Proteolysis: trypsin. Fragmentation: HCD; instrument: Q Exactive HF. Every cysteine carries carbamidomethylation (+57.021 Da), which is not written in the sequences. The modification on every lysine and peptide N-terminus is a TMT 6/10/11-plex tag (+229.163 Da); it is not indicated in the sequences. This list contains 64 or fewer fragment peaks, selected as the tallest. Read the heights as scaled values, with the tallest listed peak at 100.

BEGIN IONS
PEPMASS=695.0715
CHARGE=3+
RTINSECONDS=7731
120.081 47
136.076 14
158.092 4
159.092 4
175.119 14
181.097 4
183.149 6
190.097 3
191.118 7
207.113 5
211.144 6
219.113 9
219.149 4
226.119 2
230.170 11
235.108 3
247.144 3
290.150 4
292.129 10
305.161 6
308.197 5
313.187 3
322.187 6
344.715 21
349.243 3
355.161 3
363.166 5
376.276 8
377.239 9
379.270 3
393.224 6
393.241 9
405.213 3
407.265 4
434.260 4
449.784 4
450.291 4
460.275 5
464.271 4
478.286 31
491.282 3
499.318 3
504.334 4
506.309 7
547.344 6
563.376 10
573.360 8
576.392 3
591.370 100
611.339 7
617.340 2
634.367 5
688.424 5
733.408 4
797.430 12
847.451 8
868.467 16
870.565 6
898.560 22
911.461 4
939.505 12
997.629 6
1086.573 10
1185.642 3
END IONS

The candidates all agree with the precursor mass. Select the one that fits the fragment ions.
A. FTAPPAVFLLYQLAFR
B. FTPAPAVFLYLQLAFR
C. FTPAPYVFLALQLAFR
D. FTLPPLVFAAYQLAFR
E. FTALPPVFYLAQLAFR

D

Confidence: near certain
Explained peaks: y1 175.119; y2 322.187; y3 393.224; y4 506.309; y5 634.367; y6 797.430; y7 868.467; y8 939.505; y9 1086.573; y10 1185.642; b1 377.239; b2 478.286; b3 591.370; b4 688.424; b6 898.560; b7 997.629; y1-17 158.092; y2-17 305.161; y5-17 617.340; b2-18 460.275; b3-18 573.360; a1 349.243; a2 450.291; a3 563.376; a6 870.565; internal LP-28 183.149; internal FA-28 191.118; internal AY-28 207.113; internal LP 211.144; internal FA 219.113; internal VF-28 219.149; internal AY 235.108; internal VF 247.144; internal FAA 290.150; internal YQ 292.129; internal LPP 308.197; internal QLA 313.187; internal AYQ 363.166; internal YQL 405.213; internal PPLV 407.265; imm(F) 120.081; imm(Y) 136.076; cleaved tag 230.170